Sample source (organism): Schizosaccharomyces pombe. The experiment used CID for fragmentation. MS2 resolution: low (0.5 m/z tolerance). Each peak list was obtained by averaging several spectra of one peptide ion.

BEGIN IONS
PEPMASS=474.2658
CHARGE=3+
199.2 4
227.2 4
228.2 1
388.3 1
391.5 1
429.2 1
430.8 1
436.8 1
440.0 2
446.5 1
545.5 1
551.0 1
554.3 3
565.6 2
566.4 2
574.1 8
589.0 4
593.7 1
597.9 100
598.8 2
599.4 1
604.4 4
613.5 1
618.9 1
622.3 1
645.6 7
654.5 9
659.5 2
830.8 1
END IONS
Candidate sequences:
  ILSIRDTGIGM[+15.9949]TK - 90%
Mods: oxidation on M11; From protein: Heat shock protein 90 homolog (swo1, P41887); Residues: 75-87; Order taken from the database: I4-K13
Peak assignments: 554.3 = y10++ | 597.9 = y11++ | 654.5 = y12++ | 227.2 = b2+ | 604.4 = y6-H2O+ | 589.0 = y11-H2O++ | 645.6 = y12-H2O++ | 199.2 = a2+